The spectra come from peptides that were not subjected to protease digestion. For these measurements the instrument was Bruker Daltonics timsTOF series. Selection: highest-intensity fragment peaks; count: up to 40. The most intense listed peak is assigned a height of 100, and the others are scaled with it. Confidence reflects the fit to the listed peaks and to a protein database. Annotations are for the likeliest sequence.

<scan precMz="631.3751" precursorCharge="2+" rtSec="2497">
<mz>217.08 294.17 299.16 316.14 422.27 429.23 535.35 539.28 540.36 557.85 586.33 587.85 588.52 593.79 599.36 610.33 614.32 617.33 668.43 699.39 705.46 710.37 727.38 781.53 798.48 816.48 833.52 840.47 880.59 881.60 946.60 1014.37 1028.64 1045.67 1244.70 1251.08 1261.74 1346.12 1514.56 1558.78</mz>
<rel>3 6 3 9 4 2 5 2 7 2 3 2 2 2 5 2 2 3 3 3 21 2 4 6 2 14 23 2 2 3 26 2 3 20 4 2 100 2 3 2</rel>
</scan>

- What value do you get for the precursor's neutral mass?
  1260.736 Da. Working: subtract the proton mass 1.00728 from the m/z, then multiply by 2.

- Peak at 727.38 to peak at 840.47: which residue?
  The two peaks differ by 113.09; this matches leucine or isoleucine (L/I), residue mass 113.08.

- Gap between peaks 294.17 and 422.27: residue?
  Gap of 128.10 observed, consistent with residue mass 128.09 for lysine (K).

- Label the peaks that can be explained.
  294.17	y2
422.27	y3
535.35	y4
705.46	y6
833.52	y7
946.60	y8
1045.67	y9
587.85	y10^2+
217.08	b2
316.14	b3
429.23	b4
614.32	b6
727.38	b7
840.47	b8
816.48	y7-17
1028.64	y9-17
539.28	b5-18
710.37	b7-17
699.39	a7
1261.74	parent
299.16	internal IQG

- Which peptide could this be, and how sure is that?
  SEVIQGLLKKF
Match confidence: almost certain, 99%

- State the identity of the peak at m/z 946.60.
  Assignment for m/z 946.60: y8, i.e. the last 8 residues (IQGLLKKF), charge 1+.

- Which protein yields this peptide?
  Ras association domain-containing protein 5 (RASSF5, Q8WWW0), residues 299 to 309.